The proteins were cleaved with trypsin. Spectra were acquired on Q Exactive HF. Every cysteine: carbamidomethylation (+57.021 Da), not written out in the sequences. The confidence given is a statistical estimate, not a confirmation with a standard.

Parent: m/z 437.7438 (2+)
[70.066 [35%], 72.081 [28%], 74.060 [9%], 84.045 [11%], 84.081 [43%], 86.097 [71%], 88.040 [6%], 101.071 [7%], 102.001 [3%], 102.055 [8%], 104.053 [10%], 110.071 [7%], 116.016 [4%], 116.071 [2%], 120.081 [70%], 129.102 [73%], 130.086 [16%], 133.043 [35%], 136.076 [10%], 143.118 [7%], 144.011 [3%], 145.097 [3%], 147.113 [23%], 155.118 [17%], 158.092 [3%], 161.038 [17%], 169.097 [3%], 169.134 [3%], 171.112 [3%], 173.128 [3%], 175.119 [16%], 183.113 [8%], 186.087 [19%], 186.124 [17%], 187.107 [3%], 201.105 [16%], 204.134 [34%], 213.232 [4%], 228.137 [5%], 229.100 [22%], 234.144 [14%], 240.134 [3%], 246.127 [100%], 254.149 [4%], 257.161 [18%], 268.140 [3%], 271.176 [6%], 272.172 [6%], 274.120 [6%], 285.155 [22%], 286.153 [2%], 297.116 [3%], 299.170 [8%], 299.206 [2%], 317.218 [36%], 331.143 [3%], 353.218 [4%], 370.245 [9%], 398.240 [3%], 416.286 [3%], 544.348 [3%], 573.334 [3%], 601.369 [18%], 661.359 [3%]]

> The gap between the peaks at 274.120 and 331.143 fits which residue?
Delta = 57.023; match: glycine (G) (residue mass 57.021).

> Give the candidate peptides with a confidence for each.
CLGGAVLGK
Confidence: 0.99

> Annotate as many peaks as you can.
72.081 (Imm-V); 84.081 (Imm-K-NH3); 86.097 (Imm-L/I); 129.102 (y(1)-H2O); 130.086 (y(1)-NH3); 133.043 (a(1)); 147.113 (y(1)); 186.087 (int. GGA); 186.124 (y(2)-H2O); 187.107 (y(2)-NH3); 204.134 (y(2)); 246.127 (a(2)); 274.120 (b(2)); 285.155 (int. GGAV); 299.170 (int. LGGA); 299.206 (y(3)-H2O); 317.218 (y(3)); 331.143 (b(3)); 416.286 (y(4)); 544.348 (y(6)); 601.369 (y(7))

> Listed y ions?
y1, y2, y3, y4, y6 and y7.